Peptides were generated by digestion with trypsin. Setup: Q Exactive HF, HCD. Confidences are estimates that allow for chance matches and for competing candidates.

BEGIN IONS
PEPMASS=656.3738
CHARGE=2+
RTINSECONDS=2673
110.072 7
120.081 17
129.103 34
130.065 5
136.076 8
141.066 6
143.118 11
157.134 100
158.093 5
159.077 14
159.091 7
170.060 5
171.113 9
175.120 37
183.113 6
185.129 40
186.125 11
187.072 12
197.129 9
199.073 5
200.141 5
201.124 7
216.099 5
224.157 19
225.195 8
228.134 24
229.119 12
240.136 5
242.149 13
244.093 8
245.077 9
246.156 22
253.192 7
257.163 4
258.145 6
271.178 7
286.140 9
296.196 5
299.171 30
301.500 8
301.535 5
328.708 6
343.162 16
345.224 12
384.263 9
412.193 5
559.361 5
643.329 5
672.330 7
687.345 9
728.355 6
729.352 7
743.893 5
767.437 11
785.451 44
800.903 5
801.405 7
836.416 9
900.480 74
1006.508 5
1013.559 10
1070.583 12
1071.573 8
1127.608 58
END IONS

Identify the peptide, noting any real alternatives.
ALGGLDEPTLVAR - good, 90%

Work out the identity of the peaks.
a2 = 157.13, y8 = 900.48, y11 = 1127.61, y7 = 785.45, b2 = 185.13, y1 = 175.12, b4 = 299.17, int LGG = 228.13, y2 = 246.16, int GGLD = 343.16, b3 = 242.15, y10 = 1070.58, int LD = 229.12, y3 = 345.22, int LG-CO = 143.12, y7-H2O = 767.44, y9 = 1013.56, int LG = 171.11, b9-H2O = 836.42, int GLD = 286.14, int DE = 245.08, int LD-CO = 201.12, a4 = 271.18, y6(2+) = 328.71, y5 = 559.36, y1-NH3 = 158.09

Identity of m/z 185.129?
The signal at m/z 185.129 is annotated b2: the first 2 residues (AL), charge 1+.

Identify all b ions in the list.
b2, b3 and b4.